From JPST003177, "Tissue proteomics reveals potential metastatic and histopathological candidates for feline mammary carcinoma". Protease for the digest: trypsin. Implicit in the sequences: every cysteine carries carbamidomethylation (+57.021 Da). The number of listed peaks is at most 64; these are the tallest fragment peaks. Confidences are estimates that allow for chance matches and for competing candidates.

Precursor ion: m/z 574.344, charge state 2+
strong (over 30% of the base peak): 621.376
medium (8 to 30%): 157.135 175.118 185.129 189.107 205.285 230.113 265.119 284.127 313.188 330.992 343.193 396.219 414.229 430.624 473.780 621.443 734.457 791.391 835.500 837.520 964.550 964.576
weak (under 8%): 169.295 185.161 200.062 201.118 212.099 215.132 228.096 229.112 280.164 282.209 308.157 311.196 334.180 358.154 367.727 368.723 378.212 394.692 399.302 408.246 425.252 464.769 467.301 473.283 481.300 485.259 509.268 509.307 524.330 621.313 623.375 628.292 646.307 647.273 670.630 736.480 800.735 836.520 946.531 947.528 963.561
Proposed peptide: ALQTLPVHIR
Match confidence: confident, 99%
Alternative assignments: none in contention
Mods: none
Elemental formula: C52H90N16O13
Monoisotopic mass: 1146.6873 Da
Measured neutral mass: 1146.673 Da
What each peak is: 157.135 (a2) | 175.118 (y1) | 185.129 (b2) | 230.113 (int(QT)) | 311.196 (y5 2+) | 313.188 (b3) | 343.193 (int(LQT)) | 367.727 (y6 2+) | 396.219 (b4-H2O) | 414.229 (b4) | 425.252 (y3) | 473.283 (y8-H2O 2+) | 473.780 (y8-NH3 2+) | 509.307 (b5-H2O) | 524.330 (y4) | 621.376 (y5) | 734.457 (y6) | 835.500 (y7) | 946.531 (y8-NH3) | 947.528 (y8-NH3 isotope) | 963.561 (y8)